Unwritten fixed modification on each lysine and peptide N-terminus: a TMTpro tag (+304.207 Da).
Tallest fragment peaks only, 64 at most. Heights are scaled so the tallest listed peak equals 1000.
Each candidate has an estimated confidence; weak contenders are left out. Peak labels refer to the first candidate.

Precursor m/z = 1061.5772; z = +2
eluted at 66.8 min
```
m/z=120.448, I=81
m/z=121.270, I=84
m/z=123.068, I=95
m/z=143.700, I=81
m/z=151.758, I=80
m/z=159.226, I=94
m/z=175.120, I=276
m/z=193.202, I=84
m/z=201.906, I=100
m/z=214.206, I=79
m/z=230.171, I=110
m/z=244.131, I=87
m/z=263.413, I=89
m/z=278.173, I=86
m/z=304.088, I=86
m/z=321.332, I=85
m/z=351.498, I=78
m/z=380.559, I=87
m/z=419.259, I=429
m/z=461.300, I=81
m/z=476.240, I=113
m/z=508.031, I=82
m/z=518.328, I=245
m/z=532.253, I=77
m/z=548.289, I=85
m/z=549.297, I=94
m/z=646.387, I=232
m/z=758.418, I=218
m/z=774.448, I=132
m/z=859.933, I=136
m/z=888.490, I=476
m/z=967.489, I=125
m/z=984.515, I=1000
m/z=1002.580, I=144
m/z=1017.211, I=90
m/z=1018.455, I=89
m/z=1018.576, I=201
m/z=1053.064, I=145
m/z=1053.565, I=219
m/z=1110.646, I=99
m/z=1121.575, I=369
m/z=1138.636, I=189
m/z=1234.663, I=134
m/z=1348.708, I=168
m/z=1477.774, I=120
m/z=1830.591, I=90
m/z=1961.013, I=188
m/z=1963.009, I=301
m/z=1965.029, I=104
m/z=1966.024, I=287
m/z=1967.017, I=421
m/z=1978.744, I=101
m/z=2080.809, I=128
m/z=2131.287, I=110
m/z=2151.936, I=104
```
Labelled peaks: {"y1 +R": 175.120, "y6": 758.418, "y8 +PE": 984.515, "y9 +H": 1121.575, "y10 +I": 1234.663, "y11 +N": 1348.708, "b1 +N": 419.259, "b2 +V": 518.328, "b3 +Q": 646.387, "b4 +Q": 774.448, "b5 +N": 888.490, "b7 +IH": 1138.636, "y8-NH3": 967.489, "b12-NH3++": 859.933, "a7": 1110.646, "precursor-NH3++": 1053.064, "precursor-NH3++ M+1": 1053.565}
Interpretation: NVQQNIHPENQELVR (firm)
Cleavages seen: 9 of 14 | Neutral mass: 2121.140 Da

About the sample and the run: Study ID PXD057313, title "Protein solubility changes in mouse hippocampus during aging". The specimen is from Mus musculus. enzyme=trypsin. Run on Orbitrap Exploris 480, fragmented with HCD.